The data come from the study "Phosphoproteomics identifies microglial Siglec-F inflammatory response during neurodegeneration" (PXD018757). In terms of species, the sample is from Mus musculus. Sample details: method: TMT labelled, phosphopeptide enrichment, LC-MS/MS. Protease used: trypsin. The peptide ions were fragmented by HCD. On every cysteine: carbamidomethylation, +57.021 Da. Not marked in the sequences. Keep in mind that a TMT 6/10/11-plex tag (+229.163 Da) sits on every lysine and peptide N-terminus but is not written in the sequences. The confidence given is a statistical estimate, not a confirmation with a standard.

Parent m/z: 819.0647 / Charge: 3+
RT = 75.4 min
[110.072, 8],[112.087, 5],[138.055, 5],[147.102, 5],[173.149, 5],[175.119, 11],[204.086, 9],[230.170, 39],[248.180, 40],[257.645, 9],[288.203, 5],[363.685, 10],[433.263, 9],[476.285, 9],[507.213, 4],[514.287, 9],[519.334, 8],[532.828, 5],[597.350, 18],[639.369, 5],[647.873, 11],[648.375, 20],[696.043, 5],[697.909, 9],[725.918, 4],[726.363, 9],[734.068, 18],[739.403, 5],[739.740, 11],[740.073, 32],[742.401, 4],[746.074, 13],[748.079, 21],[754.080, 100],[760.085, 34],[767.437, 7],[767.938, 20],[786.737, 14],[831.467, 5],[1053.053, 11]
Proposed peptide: YKNSLETVGT[+79.9663]PDS[+79.9663]GRGR
Chance of being right: 98%
Modifications: phosphorylation on T10 and phosphorylation on S13; Elemental formula: C92[13C]8H167N27[15N]2O38P2; Mass error: +0.5 ppm; Source protein: Synaptotagmin-7 (Syt7, Q9R0N7); Residues: 49-65; Taxon: Mus musculus; Order taken from the database: Y1-S4, V8-G9, T10-G16
Peak assignments:
| m/z | ion |
|---|---|
| 230.170 | whole tag |
| 597.350 | b6 2+ |
| 175.119 | y1 |
| 647.873 | b7 2+ |
| 363.685 | y7-H3PO4 2+ |
| 514.287 | y5-H3PO4 |
| 476.285 | b4 2+ |
| 257.645 | y5-H3PO4 2+ |
| 726.363 | y7-H3PO4 |
| 767.437 | b10-H3PO4 2+ |
| 532.828 | b5 2+ |
| 112.087 | imm(R-NH3) |
| 725.918 | b9 2+ |